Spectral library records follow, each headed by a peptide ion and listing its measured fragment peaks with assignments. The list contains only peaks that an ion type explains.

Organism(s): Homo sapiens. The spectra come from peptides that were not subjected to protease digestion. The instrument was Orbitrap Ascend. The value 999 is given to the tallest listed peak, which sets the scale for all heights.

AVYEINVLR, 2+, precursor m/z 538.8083
136.076 Th / 193 imm(Y)
143.118 Th / 181 a2
171.113 Th / 42 b2
175.119 Th / 35 y1
288.203 Th / 24 y2
334.177 Th / 21 b3
387.270 Th / 24 y3
501.314 Th / 172 y4
529.802 Th / 33 precursor-H2O 2+
614.399 Th / 398 y5
743.441 Th / 436 y6
906.505 Th / 999 y7
Confidence: near certain